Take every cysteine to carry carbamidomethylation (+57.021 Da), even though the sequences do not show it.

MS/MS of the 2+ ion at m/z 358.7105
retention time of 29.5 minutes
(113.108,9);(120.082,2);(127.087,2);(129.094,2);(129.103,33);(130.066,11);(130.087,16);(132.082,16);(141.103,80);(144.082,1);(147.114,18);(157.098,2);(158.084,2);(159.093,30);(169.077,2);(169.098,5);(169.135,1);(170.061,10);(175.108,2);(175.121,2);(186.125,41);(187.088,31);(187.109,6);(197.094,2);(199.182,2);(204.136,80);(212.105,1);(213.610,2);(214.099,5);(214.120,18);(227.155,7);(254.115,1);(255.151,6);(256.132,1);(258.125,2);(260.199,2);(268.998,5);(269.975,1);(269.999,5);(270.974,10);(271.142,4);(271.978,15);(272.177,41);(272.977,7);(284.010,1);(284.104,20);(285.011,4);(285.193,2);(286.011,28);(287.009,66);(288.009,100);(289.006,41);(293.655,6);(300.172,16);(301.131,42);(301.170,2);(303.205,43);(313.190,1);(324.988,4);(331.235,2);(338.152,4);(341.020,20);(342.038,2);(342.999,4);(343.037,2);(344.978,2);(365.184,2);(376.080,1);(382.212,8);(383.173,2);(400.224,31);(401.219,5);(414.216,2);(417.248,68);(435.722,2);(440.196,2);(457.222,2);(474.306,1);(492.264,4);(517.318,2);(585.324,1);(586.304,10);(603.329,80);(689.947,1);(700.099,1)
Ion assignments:
147.114: y1 +K
204.136: y2 +G
303.205: y3 +V
417.248: y4 +N
603.329: y5 +W
300.172: b2 +LW
414.216: b3 +N
129.103: y1-H2O
130.087: y1-NH3
186.125: y2-H2O
187.109: y2-NH3
285.193: y3-H2O
400.224: y4-NH3
586.304: y5-NH3
293.655: y5-NH3^2
272.177: a2
271.142: int NVG
457.222: int WNVG
159.093: Imm-W
Proposed peptide: LWNVGK
Probability correct: 0.99
PTMs: none
Elemental formula: C34H53N9O8
Precursor mass error: +6.6 ppm
Share of listed intensity explained: 45%
From protein: E3 ubiquitin-protein ligase COP1 (COP1, Q8NHY2)
Protein's organism: Homo sapiens
Neutral mass: 715.406 Da

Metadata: The sample was sourced from Homo sapiens. The proteins were cleaved with trypsin. Fragment ions were generated by HCD.